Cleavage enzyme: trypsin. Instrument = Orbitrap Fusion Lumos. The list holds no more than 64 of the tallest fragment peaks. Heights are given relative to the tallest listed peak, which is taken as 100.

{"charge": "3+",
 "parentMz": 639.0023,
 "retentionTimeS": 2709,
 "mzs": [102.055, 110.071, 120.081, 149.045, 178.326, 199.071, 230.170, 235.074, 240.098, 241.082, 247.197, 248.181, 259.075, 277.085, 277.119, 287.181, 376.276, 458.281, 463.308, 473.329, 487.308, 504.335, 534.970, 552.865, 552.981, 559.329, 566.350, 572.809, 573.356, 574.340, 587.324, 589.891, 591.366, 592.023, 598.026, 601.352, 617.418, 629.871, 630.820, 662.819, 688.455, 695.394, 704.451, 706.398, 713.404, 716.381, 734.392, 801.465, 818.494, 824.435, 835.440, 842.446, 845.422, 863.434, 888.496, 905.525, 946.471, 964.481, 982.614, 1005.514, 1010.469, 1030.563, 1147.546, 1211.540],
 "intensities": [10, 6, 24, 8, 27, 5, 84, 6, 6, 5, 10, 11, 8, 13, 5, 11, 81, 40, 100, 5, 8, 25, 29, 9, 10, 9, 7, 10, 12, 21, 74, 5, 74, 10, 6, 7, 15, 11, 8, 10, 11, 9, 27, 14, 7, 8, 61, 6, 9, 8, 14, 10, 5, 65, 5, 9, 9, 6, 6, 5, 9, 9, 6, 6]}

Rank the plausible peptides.
1. [+229.1629]-K[+100.0160]EFEM[+15.9949]SNLQSK[+229.1629], probability 0.90

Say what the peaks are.
mz,ion
102.055,Imm-E
120.081,Imm-F
230.170,whole tag
235.074,M[+15.9949]S internal
259.075,EM[+15.9949]-H2O internal
277.085,EM[+15.9949] internal
277.119,EF internal
287.181,y3-H2O²⁺
376.276,y1
458.281,b1
463.308,y2
559.329,a2
573.356,y3-H2O
574.340,y3-NH3
587.324,b2
591.366,y3
662.819,b8²⁺
704.451,y4
706.398,a3
716.381,b3-H2O
734.392,b3
801.465,y5-NH3
818.494,y5
835.440,a4
845.422,b4-H2O
863.434,b4
888.496,y6-NH3
905.525,y6
946.471,b5-CH4SO
1010.469,b5
1147.546,b7-CH4SO
1211.540,b7

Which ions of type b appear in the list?
b1, b2, b3, b4, b5, b7 and b8.

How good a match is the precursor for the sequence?
m/z (calc) = 639.0010; error = +2.1 ppm.

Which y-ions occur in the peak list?
y1, y2, y3, y4, y5 and y6.

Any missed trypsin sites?
Missed sites: 0.